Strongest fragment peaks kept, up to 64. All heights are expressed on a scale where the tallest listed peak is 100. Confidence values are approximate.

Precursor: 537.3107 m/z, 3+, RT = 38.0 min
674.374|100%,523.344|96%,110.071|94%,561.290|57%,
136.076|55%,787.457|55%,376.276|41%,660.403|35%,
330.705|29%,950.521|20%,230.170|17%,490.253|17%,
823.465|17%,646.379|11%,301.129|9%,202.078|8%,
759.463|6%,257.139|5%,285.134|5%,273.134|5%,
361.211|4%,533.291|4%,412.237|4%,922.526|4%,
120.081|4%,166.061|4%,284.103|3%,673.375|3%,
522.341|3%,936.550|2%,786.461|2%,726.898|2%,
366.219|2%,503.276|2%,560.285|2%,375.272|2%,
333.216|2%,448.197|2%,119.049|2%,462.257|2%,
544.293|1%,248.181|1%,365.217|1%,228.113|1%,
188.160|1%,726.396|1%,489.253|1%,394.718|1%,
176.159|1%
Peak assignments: 376.276 -> y1; 523.344 -> y2; 660.403 -> y3; 330.705 -> y3++; 823.465 -> y4; 412.237 -> y4++; 936.550 -> y5; 361.211 -> b1; 490.253 -> b2; 561.290 -> b3; 674.374 -> b4; 787.457 -> b5; 950.521 -> b6; 544.293 -> b7++; 333.216 -> a1; 462.257 -> a2; 533.291 -> a3; 646.379 -> a4; 759.463 -> a5; 922.526 -> a6; 257.139 -> int. HF-CO; 273.134 -> int. YH-CO; 285.134 -> int. HF; 301.129 -> int. YH; 448.197 -> int. YHF; 110.071 -> immonium H; 120.081 -> immonium F; 136.076 -> immonium Y; 230.170 -> cleaved tag
Interpretation: [TMT6plex]-MEALIYHFK[TMT6plex]
Chance of being right: 99%
Calculated monoisotopic mass: 1608.9104 Da; Error: -0.1 ppm; Explained intensity: 94%; Cleavages seen: 8 of 8; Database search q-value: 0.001; Observed mass: 1608.910 Da; Residues whose order the peaks leave open: none

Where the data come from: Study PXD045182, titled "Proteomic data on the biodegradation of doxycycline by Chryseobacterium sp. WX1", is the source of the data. The sample was taken from Chryseobacterium sp. P567. Sample conditions: strain: WX1; material: cells; time: 24 h; medium: doxycycline degradation medium. Protease used: trypsin. For these measurements the instrument was Orbitrap Exploris 480 and fragmentation was done by HCD.